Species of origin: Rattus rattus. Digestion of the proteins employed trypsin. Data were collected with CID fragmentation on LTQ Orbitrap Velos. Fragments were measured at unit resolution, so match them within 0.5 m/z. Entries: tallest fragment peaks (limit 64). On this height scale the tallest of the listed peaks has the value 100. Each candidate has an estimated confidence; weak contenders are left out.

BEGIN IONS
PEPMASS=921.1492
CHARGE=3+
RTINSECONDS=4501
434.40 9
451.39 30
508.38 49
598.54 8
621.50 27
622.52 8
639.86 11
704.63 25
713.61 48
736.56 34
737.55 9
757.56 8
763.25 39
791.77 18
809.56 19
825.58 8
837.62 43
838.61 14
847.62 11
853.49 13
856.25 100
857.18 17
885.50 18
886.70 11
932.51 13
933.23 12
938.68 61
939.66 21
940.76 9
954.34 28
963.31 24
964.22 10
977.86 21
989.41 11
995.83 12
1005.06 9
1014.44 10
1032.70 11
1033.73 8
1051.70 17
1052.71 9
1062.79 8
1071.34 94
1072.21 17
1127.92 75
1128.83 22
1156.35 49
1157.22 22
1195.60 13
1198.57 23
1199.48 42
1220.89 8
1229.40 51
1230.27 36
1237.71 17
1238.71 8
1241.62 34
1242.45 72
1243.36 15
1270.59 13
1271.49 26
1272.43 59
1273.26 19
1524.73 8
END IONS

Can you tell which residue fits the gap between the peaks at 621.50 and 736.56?
The gap comes to 115.06. The residue that fits is aspartate (D), residue mass 115.03.

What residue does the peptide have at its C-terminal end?
K (lysine).

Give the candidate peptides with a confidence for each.
- [iTRAQ8plex]-HTDVQFYTEVGEITTDLGK[iTRAQ8plex] (0.99)

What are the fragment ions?
m/z 434.40: y1-NH3
m/z 451.39: y1
m/z 508.38: y2
m/z 598.54: b7++
m/z 621.50: y3
m/z 622.52: y3 isotope
m/z 704.63: b9-H2O++
m/z 713.61: b9++
m/z 736.56: y4
m/z 737.55: y4 isotope
m/z 757.56: b4
m/z 763.25: b10++
m/z 791.77: b11++
m/z 837.62: y5
m/z 838.61: y5 isotope
m/z 856.25: b12++
m/z 885.50: b5
m/z 886.70: b5 isotope
m/z 938.68: y6
m/z 939.66: y6 isotope
m/z 963.31: b14++
m/z 1032.70: b6
m/z 1051.70: y7
m/z 1071.34: b16++
m/z 1127.92: b17++
m/z 1156.35: b18++
m/z 1195.60: b7
m/z 1237.71: y9
m/z 1238.71: y9 isotope
m/z 1524.73: b10

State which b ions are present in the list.
b4, b5, b6, b7, b9, b10, b11, b12, b14, b16, b17 and b18.